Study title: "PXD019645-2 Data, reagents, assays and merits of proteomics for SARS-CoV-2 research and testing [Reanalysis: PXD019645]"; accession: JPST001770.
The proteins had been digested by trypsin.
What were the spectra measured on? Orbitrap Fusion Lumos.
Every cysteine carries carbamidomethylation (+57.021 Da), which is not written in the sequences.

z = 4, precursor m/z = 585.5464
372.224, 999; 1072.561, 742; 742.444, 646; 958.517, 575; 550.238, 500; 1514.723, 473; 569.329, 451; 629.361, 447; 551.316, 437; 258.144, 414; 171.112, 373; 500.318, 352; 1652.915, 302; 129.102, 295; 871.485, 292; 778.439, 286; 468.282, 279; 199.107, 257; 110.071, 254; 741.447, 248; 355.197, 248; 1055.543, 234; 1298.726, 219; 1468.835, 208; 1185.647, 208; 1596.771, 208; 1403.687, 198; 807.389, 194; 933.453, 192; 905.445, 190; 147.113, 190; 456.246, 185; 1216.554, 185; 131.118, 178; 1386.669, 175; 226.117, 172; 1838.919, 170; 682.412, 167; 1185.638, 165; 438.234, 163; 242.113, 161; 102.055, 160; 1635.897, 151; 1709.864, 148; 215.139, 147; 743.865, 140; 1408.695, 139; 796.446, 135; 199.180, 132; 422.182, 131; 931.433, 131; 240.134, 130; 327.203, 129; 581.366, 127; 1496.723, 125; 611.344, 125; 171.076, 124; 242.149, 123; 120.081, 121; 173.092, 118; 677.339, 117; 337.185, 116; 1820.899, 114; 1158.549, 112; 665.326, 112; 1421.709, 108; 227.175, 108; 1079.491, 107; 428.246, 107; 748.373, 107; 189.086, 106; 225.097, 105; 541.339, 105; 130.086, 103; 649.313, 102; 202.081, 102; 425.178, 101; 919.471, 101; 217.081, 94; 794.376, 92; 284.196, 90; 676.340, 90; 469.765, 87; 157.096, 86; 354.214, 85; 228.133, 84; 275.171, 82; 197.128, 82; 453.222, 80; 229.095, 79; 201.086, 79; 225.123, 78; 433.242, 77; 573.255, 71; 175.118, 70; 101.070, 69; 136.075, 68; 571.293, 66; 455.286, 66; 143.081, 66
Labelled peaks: 147.113: y1 +K, 275.171: y2 +Q, 794.376: y6, 931.433: y7 +H, 1158.549: y9 +NI, 1408.695: y11 +HL, 748.373: y12(2+) +S, 1596.771: y13 +T, 1709.864: y14 +L, 1838.919: y15 +E, 242.149: b2 +LQ, 129.102: y1-H2O, 130.086: y1-NH3, 258.144: y2-NH3, 1820.899: y15-H2O, 225.123: b2-NH3, 101.070: imm. Q, 102.055: imm. E, 110.071: imm. H, 120.081: imm. F
Possible sequences:
  LQSTAELTSHLNIHNEEFQK - 0.90
Mods: none
Chemical formula: C101H159N29O35
Calculated mass: 2338.1553 Da
Share of listed intensity explained: 17%
Observed mass: 2338.156 Da